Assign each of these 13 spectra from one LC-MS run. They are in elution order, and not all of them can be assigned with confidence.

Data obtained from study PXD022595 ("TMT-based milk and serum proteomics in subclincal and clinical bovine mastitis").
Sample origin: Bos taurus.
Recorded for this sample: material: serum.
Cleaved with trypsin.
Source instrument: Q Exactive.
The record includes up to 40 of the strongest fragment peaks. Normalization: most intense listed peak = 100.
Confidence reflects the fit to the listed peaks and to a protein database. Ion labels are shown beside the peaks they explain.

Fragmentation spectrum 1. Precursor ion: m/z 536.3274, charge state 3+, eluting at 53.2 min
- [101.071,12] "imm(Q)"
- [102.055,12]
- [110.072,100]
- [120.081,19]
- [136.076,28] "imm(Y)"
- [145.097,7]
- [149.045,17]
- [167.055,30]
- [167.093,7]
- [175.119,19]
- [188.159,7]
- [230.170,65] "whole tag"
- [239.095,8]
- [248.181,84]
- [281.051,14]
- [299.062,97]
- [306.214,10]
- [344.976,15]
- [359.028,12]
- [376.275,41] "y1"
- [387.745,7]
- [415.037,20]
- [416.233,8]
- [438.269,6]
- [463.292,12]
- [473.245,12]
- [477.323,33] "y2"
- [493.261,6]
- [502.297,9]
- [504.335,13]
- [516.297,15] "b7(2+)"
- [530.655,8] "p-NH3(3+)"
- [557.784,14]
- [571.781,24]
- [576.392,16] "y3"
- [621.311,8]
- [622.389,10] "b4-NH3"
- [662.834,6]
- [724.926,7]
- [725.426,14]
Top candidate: [TMT6plex]-RPGVYTQVTK[TMT6plex]
Estimated confidence: 90%
Modified residues: a TMT 6/10/11-plex tag on the N-terminus and a TMT 6/10/11-plex tag on K10 | Calculated monoisotopic mass: 1605.9608 Da | Matched intensity: 27% | Bonds covered: 3 of 9 | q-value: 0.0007 | Neutral mass: 1605.960 Da

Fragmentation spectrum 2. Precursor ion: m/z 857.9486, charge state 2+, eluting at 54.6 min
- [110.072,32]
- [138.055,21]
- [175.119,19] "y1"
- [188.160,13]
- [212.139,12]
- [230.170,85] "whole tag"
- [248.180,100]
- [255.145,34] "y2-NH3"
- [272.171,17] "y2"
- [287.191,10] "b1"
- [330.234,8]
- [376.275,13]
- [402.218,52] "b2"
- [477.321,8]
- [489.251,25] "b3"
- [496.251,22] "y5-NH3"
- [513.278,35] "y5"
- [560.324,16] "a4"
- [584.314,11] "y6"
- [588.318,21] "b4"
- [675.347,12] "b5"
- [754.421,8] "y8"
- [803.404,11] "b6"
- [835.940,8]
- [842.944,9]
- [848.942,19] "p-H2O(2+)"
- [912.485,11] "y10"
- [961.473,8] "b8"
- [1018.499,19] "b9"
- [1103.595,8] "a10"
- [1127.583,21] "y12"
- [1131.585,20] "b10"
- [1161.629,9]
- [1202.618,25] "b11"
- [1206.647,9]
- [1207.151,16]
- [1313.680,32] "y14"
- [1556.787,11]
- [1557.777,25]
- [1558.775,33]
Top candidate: [TMT6plex]-GDSVSQGTGLAPGSPR
Estimated confidence: 99%
Modified residues: a TMT 6/10/11-plex tag on the N-terminus | Calculated monoisotopic mass: 1713.8849 Da | Matched intensity: 62% | Bonds covered: 12 of 15 | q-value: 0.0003 | Neutral mass: 1713.883 Da

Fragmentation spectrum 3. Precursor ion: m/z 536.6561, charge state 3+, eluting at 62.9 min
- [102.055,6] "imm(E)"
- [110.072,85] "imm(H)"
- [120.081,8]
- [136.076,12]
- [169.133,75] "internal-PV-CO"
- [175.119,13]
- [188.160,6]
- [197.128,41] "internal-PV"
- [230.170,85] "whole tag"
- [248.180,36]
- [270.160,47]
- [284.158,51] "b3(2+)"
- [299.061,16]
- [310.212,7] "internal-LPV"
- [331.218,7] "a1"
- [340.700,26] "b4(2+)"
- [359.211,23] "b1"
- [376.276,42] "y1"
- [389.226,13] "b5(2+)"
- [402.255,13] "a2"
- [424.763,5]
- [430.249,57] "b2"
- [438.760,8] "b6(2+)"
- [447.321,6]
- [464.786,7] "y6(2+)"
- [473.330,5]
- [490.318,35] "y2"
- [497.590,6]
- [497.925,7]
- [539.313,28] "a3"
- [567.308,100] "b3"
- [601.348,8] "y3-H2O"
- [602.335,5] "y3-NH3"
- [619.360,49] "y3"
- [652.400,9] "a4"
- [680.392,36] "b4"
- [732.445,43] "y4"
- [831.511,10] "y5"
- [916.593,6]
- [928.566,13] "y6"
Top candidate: [TMT6plex]-EAHLPVIENK[TMT6plex]
Estimated confidence: 99%
Modified residues: a TMT 6/10/11-plex tag on the N-terminus and a TMT 6/10/11-plex tag on K10 | Calculated monoisotopic mass: 1606.9448 Da | Matched intensity: 84% | Bonds covered: 9 of 9 | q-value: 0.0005 | Neutral mass: 1606.946 Da

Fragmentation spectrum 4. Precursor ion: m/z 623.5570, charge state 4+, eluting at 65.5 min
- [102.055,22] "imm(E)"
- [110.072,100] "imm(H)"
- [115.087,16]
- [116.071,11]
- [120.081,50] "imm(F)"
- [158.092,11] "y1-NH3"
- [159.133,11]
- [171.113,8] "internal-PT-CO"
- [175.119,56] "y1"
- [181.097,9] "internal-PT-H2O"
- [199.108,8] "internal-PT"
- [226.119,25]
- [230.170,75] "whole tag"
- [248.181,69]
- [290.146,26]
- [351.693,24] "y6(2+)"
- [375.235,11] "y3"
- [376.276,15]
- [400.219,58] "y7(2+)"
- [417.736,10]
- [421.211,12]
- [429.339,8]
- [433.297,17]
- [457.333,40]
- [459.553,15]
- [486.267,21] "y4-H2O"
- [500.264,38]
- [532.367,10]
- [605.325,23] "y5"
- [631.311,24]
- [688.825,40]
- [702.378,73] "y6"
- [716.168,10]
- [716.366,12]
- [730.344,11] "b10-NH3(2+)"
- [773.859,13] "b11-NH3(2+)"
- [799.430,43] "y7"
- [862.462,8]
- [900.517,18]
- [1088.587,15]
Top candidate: [TMT6plex]-NRDFVHFDDTSEPPTETVR
Estimated confidence: 90%
Modified residues: a TMT 6/10/11-plex tag on the N-terminus | Calculated monoisotopic mass: 2490.1978 Da | Matched intensity: 58% | Bonds covered: 5 of 18 | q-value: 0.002 | Neutral mass: 2490.199 Da

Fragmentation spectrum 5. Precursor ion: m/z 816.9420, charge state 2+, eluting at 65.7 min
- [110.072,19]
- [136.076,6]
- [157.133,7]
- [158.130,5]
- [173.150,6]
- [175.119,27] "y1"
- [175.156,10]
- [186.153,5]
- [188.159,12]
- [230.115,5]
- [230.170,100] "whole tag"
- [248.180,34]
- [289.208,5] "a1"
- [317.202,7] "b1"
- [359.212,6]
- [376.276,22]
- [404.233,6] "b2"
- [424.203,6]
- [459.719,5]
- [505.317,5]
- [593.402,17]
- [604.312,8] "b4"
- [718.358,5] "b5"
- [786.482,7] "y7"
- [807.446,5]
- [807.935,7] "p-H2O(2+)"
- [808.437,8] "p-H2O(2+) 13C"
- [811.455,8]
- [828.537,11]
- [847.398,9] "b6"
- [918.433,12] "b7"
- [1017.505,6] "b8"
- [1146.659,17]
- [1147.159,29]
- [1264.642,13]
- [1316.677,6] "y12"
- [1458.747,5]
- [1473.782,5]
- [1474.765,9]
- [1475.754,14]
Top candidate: [TMT6plex]-SSAENEAVTQLVR
Estimated confidence: 99%
Modified residues: a TMT 6/10/11-plex tag on the N-terminus | Calculated monoisotopic mass: 1631.8682 Da | Matched intensity: 43% | Bonds covered: 8 of 12 | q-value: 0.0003 | Neutral mass: 1631.869 Da

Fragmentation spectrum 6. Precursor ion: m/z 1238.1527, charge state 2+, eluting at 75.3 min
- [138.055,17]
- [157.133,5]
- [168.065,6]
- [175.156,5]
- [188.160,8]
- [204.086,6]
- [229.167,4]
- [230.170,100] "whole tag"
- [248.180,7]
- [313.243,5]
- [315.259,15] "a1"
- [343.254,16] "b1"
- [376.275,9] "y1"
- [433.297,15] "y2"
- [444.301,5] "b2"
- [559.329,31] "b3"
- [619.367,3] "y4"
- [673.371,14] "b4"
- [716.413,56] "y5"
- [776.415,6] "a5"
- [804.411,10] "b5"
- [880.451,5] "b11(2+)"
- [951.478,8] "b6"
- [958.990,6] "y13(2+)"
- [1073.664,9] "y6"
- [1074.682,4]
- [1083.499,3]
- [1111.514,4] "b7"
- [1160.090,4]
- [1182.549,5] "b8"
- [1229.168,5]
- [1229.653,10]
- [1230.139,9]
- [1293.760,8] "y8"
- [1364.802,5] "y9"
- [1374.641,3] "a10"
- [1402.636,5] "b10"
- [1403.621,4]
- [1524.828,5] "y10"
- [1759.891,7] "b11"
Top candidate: [TMT6plex]-ITDNMFC[Carbamidomethyl]AGYK[TMT6plex]PGEGK[TMT6plex]
Estimated confidence: 99%
Modified residues: a TMT 6/10/11-plex tag on the N-terminus, carbamidomethylation on C7, a TMT 6/10/11-plex tag on K11 and a TMT 6/10/11-plex tag on K16 | Calculated monoisotopic mass: 2474.2906 Da | Matched intensity: 78% | Bonds covered: 13 of 15 | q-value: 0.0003 | Neutral mass: 2474.291 Da

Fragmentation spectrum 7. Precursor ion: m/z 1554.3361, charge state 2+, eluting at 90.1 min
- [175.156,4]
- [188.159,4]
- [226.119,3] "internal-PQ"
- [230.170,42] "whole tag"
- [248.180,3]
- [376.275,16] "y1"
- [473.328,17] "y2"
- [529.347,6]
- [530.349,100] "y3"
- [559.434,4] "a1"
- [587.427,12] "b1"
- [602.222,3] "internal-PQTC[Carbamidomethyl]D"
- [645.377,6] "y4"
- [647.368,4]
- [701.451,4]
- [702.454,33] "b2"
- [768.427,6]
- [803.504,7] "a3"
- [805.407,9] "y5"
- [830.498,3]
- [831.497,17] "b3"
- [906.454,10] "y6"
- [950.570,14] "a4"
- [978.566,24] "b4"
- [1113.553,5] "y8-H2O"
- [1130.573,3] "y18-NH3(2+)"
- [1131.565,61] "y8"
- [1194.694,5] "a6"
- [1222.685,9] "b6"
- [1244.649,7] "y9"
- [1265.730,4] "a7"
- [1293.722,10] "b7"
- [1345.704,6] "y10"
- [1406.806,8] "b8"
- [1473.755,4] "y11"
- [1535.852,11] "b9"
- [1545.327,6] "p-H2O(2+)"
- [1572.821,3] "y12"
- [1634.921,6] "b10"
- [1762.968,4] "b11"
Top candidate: [TMT6plex]-K[TMT6plex]DEFPFALEVQTLPQTC[Carbamidomethyl]DGPK[TMT6plex]
Estimated confidence: 99%
Modified residues: a TMT 6/10/11-plex tag on the N-terminus, a TMT 6/10/11-plex tag on K1, carbamidomethylation on C17 and a TMT 6/10/11-plex tag on K21 | Calculated monoisotopic mass: 3106.6618 Da | Matched intensity: 93% | Bonds covered: 18 of 20 | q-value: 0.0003 | Neutral mass: 3106.658 Da

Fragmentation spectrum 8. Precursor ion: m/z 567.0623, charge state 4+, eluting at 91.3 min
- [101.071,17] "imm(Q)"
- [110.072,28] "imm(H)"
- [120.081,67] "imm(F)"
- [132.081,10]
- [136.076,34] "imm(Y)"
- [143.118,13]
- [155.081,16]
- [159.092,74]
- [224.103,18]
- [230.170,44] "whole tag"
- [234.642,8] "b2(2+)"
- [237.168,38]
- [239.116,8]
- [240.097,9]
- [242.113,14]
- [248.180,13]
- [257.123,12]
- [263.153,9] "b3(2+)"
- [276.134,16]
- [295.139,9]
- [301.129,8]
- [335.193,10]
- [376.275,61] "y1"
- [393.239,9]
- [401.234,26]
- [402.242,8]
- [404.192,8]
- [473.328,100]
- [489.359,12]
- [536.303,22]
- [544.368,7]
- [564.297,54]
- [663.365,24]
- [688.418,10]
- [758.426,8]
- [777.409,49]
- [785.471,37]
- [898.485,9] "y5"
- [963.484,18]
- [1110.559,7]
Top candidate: [TMT6plex]-THGLLGQFFHPFDYK[TMT6plex]
Estimated confidence: 90%
Modified residues: a TMT 6/10/11-plex tag on the N-terminus and a TMT 6/10/11-plex tag on K15 | Calculated monoisotopic mass: 2264.2148 Da | Matched intensity: 29% | Bonds covered: 4 of 14 | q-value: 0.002 | Neutral mass: 2264.220 Da

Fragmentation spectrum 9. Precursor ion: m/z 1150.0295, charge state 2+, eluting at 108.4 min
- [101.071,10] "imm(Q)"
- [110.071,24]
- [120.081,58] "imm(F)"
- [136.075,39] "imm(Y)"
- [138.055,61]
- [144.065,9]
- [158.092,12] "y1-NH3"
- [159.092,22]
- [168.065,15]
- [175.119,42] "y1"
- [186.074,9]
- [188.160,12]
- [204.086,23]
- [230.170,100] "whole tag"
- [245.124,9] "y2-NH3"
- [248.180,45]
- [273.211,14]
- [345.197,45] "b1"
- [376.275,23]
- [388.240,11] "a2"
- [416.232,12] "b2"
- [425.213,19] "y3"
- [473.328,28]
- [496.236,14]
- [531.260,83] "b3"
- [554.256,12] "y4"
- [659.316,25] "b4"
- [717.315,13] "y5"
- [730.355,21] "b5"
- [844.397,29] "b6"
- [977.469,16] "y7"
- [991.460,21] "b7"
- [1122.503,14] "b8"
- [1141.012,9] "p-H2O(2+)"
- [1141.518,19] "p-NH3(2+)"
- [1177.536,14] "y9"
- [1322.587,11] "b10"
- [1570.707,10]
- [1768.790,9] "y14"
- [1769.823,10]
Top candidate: [TMT6plex]-DADQANFMAEFLYEYSR
Estimated confidence: 99%
Modified residues: a TMT 6/10/11-plex tag on the N-terminus | Calculated monoisotopic mass: 2298.0466 Da | Matched intensity: 67% | Bonds covered: 13 of 16 | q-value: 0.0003 | Neutral mass: 2298.044 Da

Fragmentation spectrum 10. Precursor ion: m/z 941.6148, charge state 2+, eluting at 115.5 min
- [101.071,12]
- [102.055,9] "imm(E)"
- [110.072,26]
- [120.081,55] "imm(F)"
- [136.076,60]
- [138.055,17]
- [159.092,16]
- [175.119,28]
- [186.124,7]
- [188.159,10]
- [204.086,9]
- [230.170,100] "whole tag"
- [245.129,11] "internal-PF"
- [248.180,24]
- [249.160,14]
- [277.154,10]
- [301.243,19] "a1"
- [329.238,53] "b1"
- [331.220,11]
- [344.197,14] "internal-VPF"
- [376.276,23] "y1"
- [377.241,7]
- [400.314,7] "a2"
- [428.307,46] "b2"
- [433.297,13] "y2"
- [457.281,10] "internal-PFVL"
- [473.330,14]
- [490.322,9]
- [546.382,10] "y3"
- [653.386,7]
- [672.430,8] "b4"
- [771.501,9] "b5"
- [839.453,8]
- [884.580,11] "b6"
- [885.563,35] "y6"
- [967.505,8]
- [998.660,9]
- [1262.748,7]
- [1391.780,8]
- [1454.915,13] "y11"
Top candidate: [TMT6plex]-VVPFVLLPLEIGK[TMT6plex]
Estimated confidence: 99%
Modified residues: a TMT 6/10/11-plex tag on the N-terminus and a TMT 6/10/11-plex tag on K13 | Calculated monoisotopic mass: 1881.2109 Da | Matched intensity: 58% | Bonds covered: 9 of 12 | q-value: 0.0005 | Neutral mass: 1881.215 Da

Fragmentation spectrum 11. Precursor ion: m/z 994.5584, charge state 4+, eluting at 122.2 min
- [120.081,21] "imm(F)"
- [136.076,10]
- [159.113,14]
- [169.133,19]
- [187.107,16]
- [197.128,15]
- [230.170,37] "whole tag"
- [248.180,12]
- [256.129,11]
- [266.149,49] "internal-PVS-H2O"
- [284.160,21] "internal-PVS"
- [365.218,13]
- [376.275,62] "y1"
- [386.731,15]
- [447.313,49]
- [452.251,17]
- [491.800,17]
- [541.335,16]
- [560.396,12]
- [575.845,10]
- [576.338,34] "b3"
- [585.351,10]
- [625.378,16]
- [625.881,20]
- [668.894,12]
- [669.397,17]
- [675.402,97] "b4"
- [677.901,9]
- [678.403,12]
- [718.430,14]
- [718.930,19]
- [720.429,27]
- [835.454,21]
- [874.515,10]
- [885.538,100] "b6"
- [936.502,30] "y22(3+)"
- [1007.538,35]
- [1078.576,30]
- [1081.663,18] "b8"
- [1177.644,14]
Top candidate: [TMT6plex]-AQFVPLPVSVSVEFAVAATDC[Carbamidomethyl]IAK[TMT6plex]EVVDPTK[TMT6plex]
Estimated confidence: 60%
Runners-up: other (40%)
Neutral mass: 3974.204 Da

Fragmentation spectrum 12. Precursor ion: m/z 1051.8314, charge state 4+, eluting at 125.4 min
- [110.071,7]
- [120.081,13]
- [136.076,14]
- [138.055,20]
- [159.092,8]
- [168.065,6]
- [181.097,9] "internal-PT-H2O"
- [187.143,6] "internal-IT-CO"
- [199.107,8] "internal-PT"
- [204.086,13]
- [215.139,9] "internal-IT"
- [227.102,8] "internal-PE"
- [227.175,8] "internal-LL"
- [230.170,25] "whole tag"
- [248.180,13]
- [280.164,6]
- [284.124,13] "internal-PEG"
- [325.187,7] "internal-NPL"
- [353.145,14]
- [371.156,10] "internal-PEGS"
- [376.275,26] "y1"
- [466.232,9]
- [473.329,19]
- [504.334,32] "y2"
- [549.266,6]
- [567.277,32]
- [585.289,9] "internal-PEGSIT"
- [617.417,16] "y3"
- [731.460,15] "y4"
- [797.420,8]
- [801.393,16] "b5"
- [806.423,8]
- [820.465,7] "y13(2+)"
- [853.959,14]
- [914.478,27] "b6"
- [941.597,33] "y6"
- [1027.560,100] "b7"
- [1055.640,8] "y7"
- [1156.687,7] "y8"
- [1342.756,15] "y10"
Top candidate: [TMT6plex]-ANQEELLPEGSITLIILLTDGDPTVGETNPLNIQK[TMT6plex]
Estimated confidence: 90%
Modified residues: a TMT 6/10/11-plex tag on the N-terminus and a TMT 6/10/11-plex tag on K35 | Calculated monoisotopic mass: 4203.2932 Da | Matched intensity: 66% | Bonds covered: 12 of 34 | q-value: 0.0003 | Neutral mass: 4203.296 Da

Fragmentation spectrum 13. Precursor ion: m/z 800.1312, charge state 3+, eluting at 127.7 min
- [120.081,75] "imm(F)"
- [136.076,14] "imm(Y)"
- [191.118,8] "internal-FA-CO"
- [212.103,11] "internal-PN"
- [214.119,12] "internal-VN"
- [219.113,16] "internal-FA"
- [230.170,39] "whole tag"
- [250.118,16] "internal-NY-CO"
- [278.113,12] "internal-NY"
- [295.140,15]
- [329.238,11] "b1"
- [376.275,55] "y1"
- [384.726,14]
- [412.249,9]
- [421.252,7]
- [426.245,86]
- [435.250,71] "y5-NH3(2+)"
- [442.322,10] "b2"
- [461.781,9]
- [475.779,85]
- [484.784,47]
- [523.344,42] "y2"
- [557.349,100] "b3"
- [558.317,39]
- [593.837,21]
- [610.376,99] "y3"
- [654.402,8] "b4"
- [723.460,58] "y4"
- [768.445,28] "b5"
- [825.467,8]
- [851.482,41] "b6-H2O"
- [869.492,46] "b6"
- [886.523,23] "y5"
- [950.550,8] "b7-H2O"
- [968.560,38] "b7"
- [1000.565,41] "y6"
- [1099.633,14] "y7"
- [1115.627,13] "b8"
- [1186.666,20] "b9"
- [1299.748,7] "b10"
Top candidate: [TMT6plex]-VLDPNTVFALVNYISFK[TMT6plex]
Estimated confidence: 99%
Modified residues: a TMT 6/10/11-plex tag on the N-terminus and a TMT 6/10/11-plex tag on K17 | Calculated monoisotopic mass: 2397.3714 Da | Matched intensity: 73% | Bonds covered: 16 of 16 | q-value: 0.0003 | Neutral mass: 2397.372 Da